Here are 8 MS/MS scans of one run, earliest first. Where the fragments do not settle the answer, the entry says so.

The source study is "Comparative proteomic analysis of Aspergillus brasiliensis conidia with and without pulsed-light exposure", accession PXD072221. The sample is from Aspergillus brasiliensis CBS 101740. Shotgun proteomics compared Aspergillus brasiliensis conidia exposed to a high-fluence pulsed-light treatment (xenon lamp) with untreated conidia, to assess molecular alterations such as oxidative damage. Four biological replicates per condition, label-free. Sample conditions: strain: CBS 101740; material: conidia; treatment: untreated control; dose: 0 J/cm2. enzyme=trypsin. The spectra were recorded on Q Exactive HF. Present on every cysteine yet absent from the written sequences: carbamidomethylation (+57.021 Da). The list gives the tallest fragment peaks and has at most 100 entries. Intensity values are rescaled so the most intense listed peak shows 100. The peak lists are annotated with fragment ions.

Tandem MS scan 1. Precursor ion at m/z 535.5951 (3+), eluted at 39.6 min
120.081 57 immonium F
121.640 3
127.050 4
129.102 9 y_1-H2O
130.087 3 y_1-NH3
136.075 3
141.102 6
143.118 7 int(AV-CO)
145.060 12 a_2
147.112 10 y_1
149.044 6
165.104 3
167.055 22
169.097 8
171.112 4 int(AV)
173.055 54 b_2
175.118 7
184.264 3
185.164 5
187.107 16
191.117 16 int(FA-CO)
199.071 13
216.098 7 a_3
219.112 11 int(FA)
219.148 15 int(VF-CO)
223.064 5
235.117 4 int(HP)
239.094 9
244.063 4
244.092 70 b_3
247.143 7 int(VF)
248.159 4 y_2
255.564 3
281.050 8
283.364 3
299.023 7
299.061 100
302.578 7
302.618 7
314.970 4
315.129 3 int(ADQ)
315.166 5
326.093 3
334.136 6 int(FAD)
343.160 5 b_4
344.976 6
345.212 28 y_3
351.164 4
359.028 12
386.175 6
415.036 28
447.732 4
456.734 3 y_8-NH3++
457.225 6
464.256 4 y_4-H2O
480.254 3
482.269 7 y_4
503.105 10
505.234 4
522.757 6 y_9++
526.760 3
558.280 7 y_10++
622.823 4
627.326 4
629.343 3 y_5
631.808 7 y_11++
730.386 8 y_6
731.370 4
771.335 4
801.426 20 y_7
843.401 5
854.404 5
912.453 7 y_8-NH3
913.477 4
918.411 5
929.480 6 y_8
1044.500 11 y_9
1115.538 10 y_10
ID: DGAVFADQATFHPTK (99%)
Error: +0.2 ppm; Source protein: Rieske domain-containing protein (ASPBRDRAFT_43625, A0A1L9UKJ0); Residues: 189-203; Precursor neutral mass: 1603.763 Da; Order not fixed by the main ion series: D1-G2
Probably mixed in: QVSEFFASR/2 at m/z 535.77, with y_1 175.118, b_3 315.166, y_4 480.254, y_5 627.326, y_7 843.401

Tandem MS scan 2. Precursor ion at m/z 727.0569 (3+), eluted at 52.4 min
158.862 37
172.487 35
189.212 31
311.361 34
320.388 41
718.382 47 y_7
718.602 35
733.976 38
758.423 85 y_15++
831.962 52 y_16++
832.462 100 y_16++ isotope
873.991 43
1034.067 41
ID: IAGQM(ox)FSGTLGLLRPSSQATK (60%)
Precursor neutral mass: 2178.149 Da

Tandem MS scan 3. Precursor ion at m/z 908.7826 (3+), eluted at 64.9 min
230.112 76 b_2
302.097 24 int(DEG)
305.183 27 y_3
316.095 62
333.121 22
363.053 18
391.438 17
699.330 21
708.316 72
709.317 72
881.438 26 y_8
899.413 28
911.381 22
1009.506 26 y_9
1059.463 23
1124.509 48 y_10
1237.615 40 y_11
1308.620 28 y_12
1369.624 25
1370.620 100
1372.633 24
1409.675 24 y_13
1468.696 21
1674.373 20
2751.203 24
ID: TQESLDEGVEKVTAIDQSFDQVGTK (90%)
Error: +4.5 ppm; Source protein: Succinate dehydrogenase [ubiquinone] flavoprotein subunit, mitochondrial (ASPBRDRAFT_71746, A0A1L9UVK9); Residues: 527-551; Precursor neutral mass: 2723.326 Da; Order not fixed by the main ion series: T1-Q2, E3-V12, S18-V22, G23-K25

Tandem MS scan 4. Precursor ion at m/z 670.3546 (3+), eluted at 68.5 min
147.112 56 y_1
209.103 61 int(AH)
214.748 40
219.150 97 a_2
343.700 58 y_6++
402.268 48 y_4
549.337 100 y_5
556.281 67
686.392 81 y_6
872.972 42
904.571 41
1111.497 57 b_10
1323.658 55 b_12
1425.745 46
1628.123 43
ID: VFEAHPDIDSVIHFAALK (90%)
Error: +0.1 ppm; Source protein: UDP-glucose 4-epimerase (ASPBRDRAFT_190464, A0A1L9UZN8); Residues: 71-88; Precursor neutral mass: 2008.042 Da; Order not fixed by the main ion series: V1-S10, V11-I12, A15-L17

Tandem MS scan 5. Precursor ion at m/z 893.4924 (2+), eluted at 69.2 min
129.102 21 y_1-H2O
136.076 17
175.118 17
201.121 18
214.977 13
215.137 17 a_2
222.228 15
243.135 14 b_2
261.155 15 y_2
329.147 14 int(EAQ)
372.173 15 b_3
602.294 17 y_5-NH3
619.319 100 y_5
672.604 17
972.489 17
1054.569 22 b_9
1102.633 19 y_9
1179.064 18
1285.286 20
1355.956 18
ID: ELEAQLKEIIPNFNK (90%)
Error: +1.7 ppm; Source protein: ATP synthase subunit alpha (ASPBRDRAFT_43049, A0A1L9UJ47); Residues: 449-463; Precursor neutral mass: 1784.970 Da; Order not fixed by the main ion series: E1-L2, A4-L6, K7-I9, P11-F13, N14-K15

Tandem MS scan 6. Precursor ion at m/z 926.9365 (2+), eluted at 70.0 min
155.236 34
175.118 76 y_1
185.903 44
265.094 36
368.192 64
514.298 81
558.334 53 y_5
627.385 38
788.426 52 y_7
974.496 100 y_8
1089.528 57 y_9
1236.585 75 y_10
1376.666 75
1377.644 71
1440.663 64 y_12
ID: GQGGIGM(ox)FDWETGNLVR (90%)
Error: +0.6 ppm; Source protein: Coatomer subunit beta' (ASPBRDRAFT_51863, A0A1L9UWZ5); Residues: 444-460; Precursor neutral mass: 1851.858 Da; Order not fixed by the main ion series: G1-I5, G6-M7, E11-T12, G13-V16

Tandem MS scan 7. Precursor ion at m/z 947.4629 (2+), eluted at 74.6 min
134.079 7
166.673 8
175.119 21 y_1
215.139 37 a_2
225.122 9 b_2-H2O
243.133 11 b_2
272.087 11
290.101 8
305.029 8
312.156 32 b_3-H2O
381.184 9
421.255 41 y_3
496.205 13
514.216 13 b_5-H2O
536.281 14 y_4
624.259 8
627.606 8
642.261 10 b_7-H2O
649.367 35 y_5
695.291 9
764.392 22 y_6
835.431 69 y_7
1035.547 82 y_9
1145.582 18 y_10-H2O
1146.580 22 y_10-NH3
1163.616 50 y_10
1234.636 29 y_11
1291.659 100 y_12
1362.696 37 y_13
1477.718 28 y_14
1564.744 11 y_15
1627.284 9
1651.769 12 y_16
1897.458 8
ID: ELSSDAGAQSIADLDFVR (99%)
Error: -0.2 ppm; Source protein: Succinate dehydrogenase [ubiquinone] flavoprotein subunit, mitochondrial (ASPBRDRAFT_71746, A0A1L9UVK9); Residues: 482-499; Precursor neutral mass: 1892.911 Da; Order not fixed by the main ion series: E1-L2, S10-I11, F16-V17

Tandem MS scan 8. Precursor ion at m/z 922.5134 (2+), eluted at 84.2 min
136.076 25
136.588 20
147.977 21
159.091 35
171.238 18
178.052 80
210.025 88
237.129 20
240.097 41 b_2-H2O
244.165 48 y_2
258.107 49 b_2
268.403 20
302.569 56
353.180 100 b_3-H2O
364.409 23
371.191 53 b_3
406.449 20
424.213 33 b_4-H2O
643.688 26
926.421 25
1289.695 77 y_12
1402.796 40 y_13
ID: EQLAIGEFAQSLLTVPK (90%)
Error: +1.7 ppm; Source protein: T-complex protein 1 subunit alpha (ASPBRDRAFT_200508, A0A1L9U5E9); Residues: 443-459; Precursor neutral mass: 1843.012 Da; Order not fixed by the main ion series: E1-Q2, G6-V15, P16-K17